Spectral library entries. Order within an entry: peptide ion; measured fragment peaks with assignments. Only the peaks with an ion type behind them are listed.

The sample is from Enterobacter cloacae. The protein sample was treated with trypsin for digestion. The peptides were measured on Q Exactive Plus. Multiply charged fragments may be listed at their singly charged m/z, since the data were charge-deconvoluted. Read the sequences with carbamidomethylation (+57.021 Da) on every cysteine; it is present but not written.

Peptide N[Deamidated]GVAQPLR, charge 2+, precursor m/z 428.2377
70.065 57 "immonium P",
72.080 635 "immonium V",
84.044 15 "immonium Q-17",
86.096 386 "immonium L/I",
101.070 46 "immonium Q",
129.101 91 "int GV-28",
143.118 28 "int VA-28",
145.061 55 "a2",
157.096 16 "int GV",
158.091 20 "y1-17",
171.113 35 "int VA",
173.056 111 "b2",
175.119 275 "y1",
183.149 13 "int PL-28",
200.103 51 "int AQ",
211.143 21 "int PL",
226.119 94 "int QP",
244.129 145 "a3",
254.113 29 "b3-18",
272.124 132 "b3",
315.166 58 "a4",
325.152 26 "b4-18",
343.163 40 "b4",
368.229 90 "y3-17",
385.257 574 "y3",
495.306 59 "y4-18",
513.316 256 "y4",
567.327 39 "y5-17",
584.353 999 "y5",
683.420 67 "y6",
740.446 48 "y7"
P(correct): 0.99